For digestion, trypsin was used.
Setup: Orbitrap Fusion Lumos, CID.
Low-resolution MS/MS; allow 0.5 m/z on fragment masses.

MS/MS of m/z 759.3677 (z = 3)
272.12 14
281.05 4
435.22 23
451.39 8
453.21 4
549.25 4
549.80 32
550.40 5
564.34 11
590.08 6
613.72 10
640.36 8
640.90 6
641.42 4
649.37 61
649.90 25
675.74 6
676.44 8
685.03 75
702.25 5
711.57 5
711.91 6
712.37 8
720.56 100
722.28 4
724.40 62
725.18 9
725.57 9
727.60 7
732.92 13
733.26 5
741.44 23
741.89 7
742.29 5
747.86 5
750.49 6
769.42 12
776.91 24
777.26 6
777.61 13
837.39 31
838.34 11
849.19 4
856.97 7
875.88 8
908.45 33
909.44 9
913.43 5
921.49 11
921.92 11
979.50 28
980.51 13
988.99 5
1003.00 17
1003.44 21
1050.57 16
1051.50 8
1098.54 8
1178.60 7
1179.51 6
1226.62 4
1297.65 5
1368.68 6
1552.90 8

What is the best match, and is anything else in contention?
(tmtpro)-TYAESGNAQAAAIC(cam)EYPR
Conf.: near certain

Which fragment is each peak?
272.12 = y2, 435.22 = y3, 549.80 = b8++, 564.34 = y4, 590.08 = y10++, 613.72 = b9++, 640.36 = b3, 649.37 = b10++, 685.03 = b11++, 711.57 = b12-H2O++, 720.56 = b12++, 724.40 = y5, 741.44 = a4, 769.42 = b4, 776.91 = b13++, 837.39 = y6, 838.34 = y6 isotope, 856.97 = b14++, 908.45 = y7, 909.44 = y7 isotope, 913.43 = b6, 921.49 = b15++, 979.50 = y8, 980.51 = y8 isotope, 1003.44 = b16++, 1050.57 = y9, 1098.54 = b8, 1178.60 = y10, 1179.51 = y10 isotope, 1226.62 = b9, 1297.65 = b10, 1368.68 = b11, 1552.90 = b13

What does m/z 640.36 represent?
That peak, m/z 640.36, is b3: the first 3 residues (TYA), charge 1+.

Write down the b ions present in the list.
b3, b4, b6, b8, b9, b10, b11, b12, b13, b14, b15 and b16.